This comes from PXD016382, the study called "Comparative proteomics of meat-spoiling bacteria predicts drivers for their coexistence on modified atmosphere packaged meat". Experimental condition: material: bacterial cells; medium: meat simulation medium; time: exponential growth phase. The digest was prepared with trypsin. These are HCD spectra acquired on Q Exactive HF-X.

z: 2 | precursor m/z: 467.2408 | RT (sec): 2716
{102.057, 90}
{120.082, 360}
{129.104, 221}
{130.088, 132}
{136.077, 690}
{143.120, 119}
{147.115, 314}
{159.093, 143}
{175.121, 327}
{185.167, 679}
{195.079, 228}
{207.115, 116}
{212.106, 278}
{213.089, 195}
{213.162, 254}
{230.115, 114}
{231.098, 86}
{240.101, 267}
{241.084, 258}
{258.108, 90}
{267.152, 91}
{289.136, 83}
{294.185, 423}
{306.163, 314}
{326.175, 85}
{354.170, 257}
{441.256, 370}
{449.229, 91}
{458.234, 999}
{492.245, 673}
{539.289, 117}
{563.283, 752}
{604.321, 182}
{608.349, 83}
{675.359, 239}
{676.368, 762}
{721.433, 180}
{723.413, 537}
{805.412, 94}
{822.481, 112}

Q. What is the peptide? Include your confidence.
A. QELAWMR
Est. probability: 99%

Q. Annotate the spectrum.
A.
175.121 y1
306.163 y2
492.245 y3
563.283 y4
676.368 y5
805.412 y6
289.136 y2-NH3
240.101 b2-H2O
241.084 b2-NH3
354.170 b3-NH3
230.115 a2
458.234 p-H2O++
102.057 imm. E
159.093 imm. W